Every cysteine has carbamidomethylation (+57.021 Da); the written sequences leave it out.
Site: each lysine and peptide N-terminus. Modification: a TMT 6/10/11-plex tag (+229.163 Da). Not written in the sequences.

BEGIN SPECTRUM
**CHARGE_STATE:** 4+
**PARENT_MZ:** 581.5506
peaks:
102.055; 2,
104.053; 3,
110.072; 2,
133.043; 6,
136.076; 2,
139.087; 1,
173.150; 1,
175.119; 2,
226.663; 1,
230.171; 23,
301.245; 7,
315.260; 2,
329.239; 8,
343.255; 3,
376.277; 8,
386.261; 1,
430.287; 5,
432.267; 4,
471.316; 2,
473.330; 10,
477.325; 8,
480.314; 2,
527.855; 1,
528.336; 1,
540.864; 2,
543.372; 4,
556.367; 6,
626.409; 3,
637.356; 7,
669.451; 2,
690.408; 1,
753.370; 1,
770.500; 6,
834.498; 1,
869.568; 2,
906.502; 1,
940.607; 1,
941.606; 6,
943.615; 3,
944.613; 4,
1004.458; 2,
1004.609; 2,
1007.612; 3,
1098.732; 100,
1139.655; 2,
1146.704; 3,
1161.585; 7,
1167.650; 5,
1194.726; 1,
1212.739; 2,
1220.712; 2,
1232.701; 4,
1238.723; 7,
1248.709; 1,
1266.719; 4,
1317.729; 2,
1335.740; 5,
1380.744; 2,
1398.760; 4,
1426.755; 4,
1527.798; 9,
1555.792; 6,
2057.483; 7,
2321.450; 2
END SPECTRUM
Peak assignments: 376.277 = y1 | 477.325 = y2 | 637.356 = y3 | 343.255 = b1 | 480.314 = b2 | 1167.650 = b8 | 1266.719 = b9 | 1426.755 = b10 | 1555.792 = b11 | 906.502 = b6-NH3 | 1248.709 = b9-H2O | 315.260 = a1 | 1139.655 = a8 | 1238.723 = a9 | 1398.760 = a10 | 1527.798 = a11 | 102.055 = immonium E | 104.053 = immonium M | 110.072 = immonium H | 133.043 = immonium C(cam) | 230.171 = cleaved tag
Proposed sequence: LHTADRPFVCEMCTK
Match probability: 0.99
Could also be: none
Modifications: only the fixed ones
Molecular formula: C94[13C]8H165N25[15N]2O28S3
Explained intensity: 32%
Cleavages seen: 9 of 14
From protein: Zinc finger and BTB domain-containing protein 14 (ZBTB14, O43829)
Residues: 298-312
Neutral mass: 2322.173 Da
Order taken from the database: T3-F8

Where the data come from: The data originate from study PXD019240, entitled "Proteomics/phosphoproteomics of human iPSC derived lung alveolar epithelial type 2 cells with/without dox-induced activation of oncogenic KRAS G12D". Sample origin: Homo sapiens. Experimental condition: strain: iPSC line with NKX2-1 GFP and SFTPC tdTomato reporters; material: iPSC-derived alveolar epithelial type 2 cells; genotype: doxycycline-inducible KRAS G12D in AAVS1; extract: whole proteome; tmt mix: doxycycline vs vehicle. Proteolysis was carried out with trypsin. Measurements were performed with Q Exactive HF-X as the instrument. Fragment m/z values are singly charged equivalents where a charge could be assigned, and as recorded otherwise.